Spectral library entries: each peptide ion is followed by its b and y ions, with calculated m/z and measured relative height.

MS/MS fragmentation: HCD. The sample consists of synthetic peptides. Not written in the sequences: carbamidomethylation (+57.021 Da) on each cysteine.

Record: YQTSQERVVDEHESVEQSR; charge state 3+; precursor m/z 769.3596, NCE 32
```text
175.119  6 [y1+]
292.129  35 [b2+]
390.210  10 [y3+]
486.231  26 [y8++]
519.252  16 [y4+]
550.752  32 [y9++]
618.321  10 [y5+]
705.353  61 [y6+]
707.334  6 [y12++]
736.842  23 [b12++]
801.363  26 [b13++]
834.395  55 [y7+]
844.879  10 [b14++]
913.935  6 [y15++]
957.451  26 [y16++]
971.454  10 [y8+]
1007.975  100 [y17++]
1072.004  10 [y18++]
1100.497  10 [y9+]
1206.575  26 [b10+]
1335.618  16 [b11+]
```

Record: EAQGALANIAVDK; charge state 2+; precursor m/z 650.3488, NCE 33
```text
147.113  24 [y1+]
201.087  22 [b2+]
262.140  80 [y2+]
329.146  28 [b3+]
361.208  54 [y3+]
386.167  11 [b4+]
422.250  4 [y8++]
432.245  88 [y4+]
457.204  12 [b5+]
545.329  27 [y5+]
550.309  4 [y11++]
570.288  4 [b6+]
659.372  51 [y6+]
730.409  100 [y7+]
843.493  77 [y8+]
914.531  28 [y9+]
971.552  91 [y10+]
1099.611  8 [y11+]
```

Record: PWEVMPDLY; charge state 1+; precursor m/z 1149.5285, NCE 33
```text
284.139  46 [b2+]
295.165  5 [y2+]
413.182  100 [b3+]
507.245  22 [y4+]
512.250  86 [b4+]
638.285  12 [y5+]
643.291  18 [b5+]
740.344  2 [b6+]
855.371  2 [b7+]
968.455  2 [b8+]
```

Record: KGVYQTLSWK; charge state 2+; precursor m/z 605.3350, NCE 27
```text
147.113  49 [y1+]
186.124  11 [b2+]
285.192  23 [b3+]
333.192  37 [y2+]
420.224  37 [y3+]
439.243  3 [b8++]
448.255  13 [b4+]
533.308  11 [y4+]
541.287  2 [y9++]
576.314  7 [b5+]
634.356  24 [y5+]
677.362  7 [b6+]
762.414  25 [y6+]
790.446  22 [b7+]
877.478  41 [b8+]
925.478  49 [y7+]
1024.546  20 [y8+]
1063.557  35 [b9+]
1081.568  100 [y9+]
```